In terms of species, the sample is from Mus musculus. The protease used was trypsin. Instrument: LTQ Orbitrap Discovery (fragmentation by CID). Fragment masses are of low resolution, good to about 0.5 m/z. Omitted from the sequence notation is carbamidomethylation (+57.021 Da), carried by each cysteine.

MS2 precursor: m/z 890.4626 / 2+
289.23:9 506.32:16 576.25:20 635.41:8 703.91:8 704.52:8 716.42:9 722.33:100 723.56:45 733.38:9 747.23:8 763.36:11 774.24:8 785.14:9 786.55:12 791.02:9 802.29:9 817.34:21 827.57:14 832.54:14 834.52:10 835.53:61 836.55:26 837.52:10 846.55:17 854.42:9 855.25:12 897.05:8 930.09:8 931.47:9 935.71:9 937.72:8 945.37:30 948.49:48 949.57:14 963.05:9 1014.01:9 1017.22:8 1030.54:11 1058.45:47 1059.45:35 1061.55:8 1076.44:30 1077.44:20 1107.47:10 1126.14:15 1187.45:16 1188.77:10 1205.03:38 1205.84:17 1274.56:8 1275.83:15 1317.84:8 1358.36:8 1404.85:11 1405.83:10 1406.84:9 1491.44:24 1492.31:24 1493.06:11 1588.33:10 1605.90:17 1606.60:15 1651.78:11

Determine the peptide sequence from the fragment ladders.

The neutral mass is 1778.911 Da for the 2+ precursor at m/z 890.4626.

Start at 19.018 (water plus a proton) and follow the y series from the C-terminus:
y(n) 506.32: +487.30 = an unassigned stretch
y(n) 635.41: +129.09 = E
y(n) 722.33: +86.92 = S
y(n) 835.53: +113.20 = L/I
y(n) 948.49: +112.96 = L/I
y(n) 1076.44: +127.95 = K/Q
y(n) 1205.03: +128.59 = K/Q
y(n) 1317.84: +112.81 = L/I
y(n) 1404.85: +87.01 = S
y(n) 1651.78: +246.93 = a gap that fits C(+57.02) + S (order open)
From the final y ion to the full peptide (MH+): 128.14 = K/Q

b series, read from the N-terminus, starting from a proton (1.007):
b2 289.23: +288.22 = a gap that fits C(+57.02) + K/Q (order open)
b(n) 576.25: +287.02 = a gap that fits M + R, or T + W (order open)
b(n) 832.54: +256.29 = tentatively K/Q + K/Q
b(n) 945.37: +112.83 = L/I
b(n) 1058.45: +113.08 = L/I
b(n) 1274.56: +216.11 = a gap that fits D + T, or E + S (order open)
b(n) 1605.90: +331.34 = an unassigned stretch
How far from the last b ion to MH+ minus water? 156.01 = R

Joining the ladders at b 289.23 and y 1651.78: 160.08 = C(+57.02)
Joining the ladders at b 289.23 and y 1404.85: 86.85 = S

Partial sequence: (K/Q)CSSL(K/Q)(K/Q)LLSE(331.34 Da)R. L stands for leucine or isoleucine, which have the same mass.

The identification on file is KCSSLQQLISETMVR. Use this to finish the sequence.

- TMV: calculated 331.157, observed 331.34
Total: 1778.902 Da calculated, 1778.911 Da from the precursor.

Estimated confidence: 99%
Explained peaks: 506.32 y4, 635.41 y5, 722.33 y6, 835.53 y7, 948.49 y8, 1076.44 y9, 1205.03 y10, 1317.84 y11, 1404.85 y12, 1651.78 y14, 289.23 b2, 576.25 b5, 832.54 b7, 945.37 b8, 1058.45 b9, 1274.56 b11, 1605.90 b14, 931.47 y8-NH3, 817.34 y7-H2O or y14-H2O^2+, 836.55 y7 13C, 949.57 y8 13C, 1059.45 b9 13C, 1077.44 y9 13C, 1205.84 y10 13C, 1405.83 y12 13C